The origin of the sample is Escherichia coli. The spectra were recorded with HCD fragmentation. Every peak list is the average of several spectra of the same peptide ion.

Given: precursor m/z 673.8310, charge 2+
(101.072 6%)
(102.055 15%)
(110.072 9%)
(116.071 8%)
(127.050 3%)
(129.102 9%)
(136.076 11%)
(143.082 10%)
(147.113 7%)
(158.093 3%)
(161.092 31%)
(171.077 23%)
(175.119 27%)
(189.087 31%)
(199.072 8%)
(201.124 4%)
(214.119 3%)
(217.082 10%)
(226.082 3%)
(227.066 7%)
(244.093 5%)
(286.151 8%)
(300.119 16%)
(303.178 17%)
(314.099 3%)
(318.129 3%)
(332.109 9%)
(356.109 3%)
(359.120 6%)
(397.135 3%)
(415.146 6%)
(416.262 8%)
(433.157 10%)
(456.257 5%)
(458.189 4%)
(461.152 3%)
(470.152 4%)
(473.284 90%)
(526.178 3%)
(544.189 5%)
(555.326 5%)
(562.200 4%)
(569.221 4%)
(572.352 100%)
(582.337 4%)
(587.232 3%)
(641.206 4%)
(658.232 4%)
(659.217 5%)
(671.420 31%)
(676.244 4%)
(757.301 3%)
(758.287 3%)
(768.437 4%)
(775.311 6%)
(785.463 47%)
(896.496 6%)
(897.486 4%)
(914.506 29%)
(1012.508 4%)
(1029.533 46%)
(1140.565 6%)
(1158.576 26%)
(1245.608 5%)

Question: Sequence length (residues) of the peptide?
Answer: 12 residues long.

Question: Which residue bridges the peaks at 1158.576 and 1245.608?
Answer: Difference 87.032, in line with serine (S) (residue mass 87.032).

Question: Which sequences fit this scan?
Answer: TSEDENVVGLQR
Match probability: 99%

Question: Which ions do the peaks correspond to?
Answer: [(175.12, "y1+"), (303.18, "y2+"), (416.26, "y3+"), (473.28, "y4+"), (572.35, "y5+"), (671.42, "y6+"), (785.46, "y7+"), (914.51, "y8+"), (1029.53, "y9+"), (1158.58, "y10+"), (1245.61, "y11+"), (189.09, "b2+"), (318.13, "b3+"), (433.16, "b4+"), (562.20, "b5+"), (676.24, "b6+"), (775.31, "b7+"), (158.09, "y1-NH3+"), (286.15, "y2-NH3+"), (456.26, "y4-NH3+"), (555.33, "y5-NH3+"), (768.44, "y7-NH3+"), (896.50, "y8-H2O+"), (897.49, "y8-NH3+"), (1012.51, "y9-NH3+"), (1140.57, "y10-H2O+"), (171.08, "b2-H2O+"), (300.12, "b3-H2O+"), (415.15, "b4-H2O+"), (544.19, "b5-H2O+"), (658.23, "b6-H2O+"), (659.22, "b6-NH3+"), (757.30, "b7-H2O+"), (758.29, "b7-NH3+"), (161.09, "a2+"), (199.07, "int. SE-H2O"), (214.12, "int. NV"), (217.08, "int. SE"), (226.08, "int. EN-H2O"), (244.09, "int. EN"), (314.10, "int. SED-H2O"), (332.11, "int. SED"), (359.12, "int. DEN"), (458.19, "int. DENV"), (461.15, "int. SEDE"), (101.07, "immonium Q"), (102.06, "immonium E")]

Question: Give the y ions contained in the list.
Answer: y1, y2, y3, y4, y5, y6, y7, y8, y9, y10 and y11.

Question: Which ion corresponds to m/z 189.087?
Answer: The ion b2+ gives the peak at m/z 189.087; it corresponds to the first 2 residues (TS), charge 1+.

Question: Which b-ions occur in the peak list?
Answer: b2, b3, b4, b5, b6 and b7.